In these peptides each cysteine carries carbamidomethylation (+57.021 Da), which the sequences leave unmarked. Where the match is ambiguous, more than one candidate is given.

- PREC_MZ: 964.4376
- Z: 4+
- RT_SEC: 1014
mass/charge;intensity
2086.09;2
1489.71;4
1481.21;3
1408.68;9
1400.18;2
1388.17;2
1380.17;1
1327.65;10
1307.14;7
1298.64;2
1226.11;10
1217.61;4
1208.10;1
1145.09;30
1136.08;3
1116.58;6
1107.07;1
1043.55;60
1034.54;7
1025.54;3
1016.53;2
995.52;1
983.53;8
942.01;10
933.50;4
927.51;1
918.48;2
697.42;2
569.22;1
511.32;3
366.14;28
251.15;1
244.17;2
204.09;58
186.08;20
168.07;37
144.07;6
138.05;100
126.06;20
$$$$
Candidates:
1) LHINHNN[Glycan:HexNAc5Hex5Fuc1]LTESVGPLPK [probable]
PTMs: an N-glycan of composition HexNAc5Hex5Fuc1 on N7; Monoisotopic mass: 3853.7250 Da; Explained intensity: 81%; Bond coverage: 5 of 16; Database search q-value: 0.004; From protein: Lumican (LUM, P51884); Taxon: Homo sapiens; Residues the ladder does not order: L1-H2, I3-L8, T9-E10, S11-V12, G13-L15, P16-K17
Ions assigned:
mz,ion
244.17,y2
511.32,y5
697.42,y7
927.51,y9
251.15,b2
138.05,oxonium HexNAc fragment
144.07,oxonium HexNAc fragment
168.07,oxonium HexNAc-2H2O
186.08,oxonium HexNAc-H2O
204.09,oxonium HexNAc
366.14,oxonium HexHexNAc
942.01,Y0²⁺
1043.55,Y1²⁺
1116.58,Y1+Fuc²⁺
1145.09,Y2²⁺
1226.11,Y3²⁺
1307.14,Y4²⁺
1388.17,Y5²⁺
2086.09,Y1

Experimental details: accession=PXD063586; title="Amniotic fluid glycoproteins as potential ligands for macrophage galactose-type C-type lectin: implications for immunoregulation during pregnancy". Sample origin: Homo sapiens. Conditions of this sample: material: amniotic fluid. The protein sample was treated with trypsin for digestion. The instrument in this experiment was Orbitrap Exploris 480.